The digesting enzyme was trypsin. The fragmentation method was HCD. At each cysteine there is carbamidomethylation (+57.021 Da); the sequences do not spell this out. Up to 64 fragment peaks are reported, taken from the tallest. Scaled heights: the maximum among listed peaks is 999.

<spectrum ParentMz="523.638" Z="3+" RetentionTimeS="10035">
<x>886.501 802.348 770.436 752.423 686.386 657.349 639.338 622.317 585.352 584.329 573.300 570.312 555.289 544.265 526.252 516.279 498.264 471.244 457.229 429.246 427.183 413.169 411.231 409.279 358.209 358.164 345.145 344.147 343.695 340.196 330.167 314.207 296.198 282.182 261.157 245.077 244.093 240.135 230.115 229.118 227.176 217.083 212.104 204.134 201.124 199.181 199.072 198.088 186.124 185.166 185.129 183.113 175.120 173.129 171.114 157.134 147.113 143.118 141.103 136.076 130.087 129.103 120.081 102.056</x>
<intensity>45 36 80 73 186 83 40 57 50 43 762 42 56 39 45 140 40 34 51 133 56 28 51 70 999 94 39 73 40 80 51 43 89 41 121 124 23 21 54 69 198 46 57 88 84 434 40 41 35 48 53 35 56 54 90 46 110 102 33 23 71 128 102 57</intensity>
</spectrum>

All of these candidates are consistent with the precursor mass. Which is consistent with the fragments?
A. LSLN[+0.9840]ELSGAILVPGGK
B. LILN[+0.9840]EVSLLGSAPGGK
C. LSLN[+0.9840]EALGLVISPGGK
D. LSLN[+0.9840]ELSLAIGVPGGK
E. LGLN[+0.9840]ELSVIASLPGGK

Select B (LILN[+0.9840]EVSLLGSAPGGK).

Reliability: near certain
What each peak is: 147.113 y1, 204.134 y2, 261.157 y3, 358.209 y4, 429.246 y5, 516.279 y6, 573.300 y7, 686.386 y8, 343.695 y8 2+, 886.501 y10, 227.176 b2, 584.329 b5, 770.436 b7, 129.103 y1-H2O, 130.087 y1-NH3, 186.124 y2-H2O, 340.196 y4-H2O, 498.264 y6-H2O, 555.289 y7-H2O, 752.423 b7-H2O, 199.181 a2, 143.118 internal LG-CO, 171.114 internal LG, 173.129 internal SL-CO, 183.113 internal SL-H2O, 201.124 internal SL, 212.104 internal PGG, 217.083 internal N[+0.9840]E-CO, 229.118 internal LN[+0.9840], 245.077 internal N[+0.9840]E, 296.198 internal SLL-H2O, 314.207 internal SLL, 344.147 internal N[+0.9840]EV, 358.164 internal LN[+0.9840]E, 457.229 internal LN[+0.9840]EV, 471.244 internal ILN[+0.9840]E, 102.056 imm E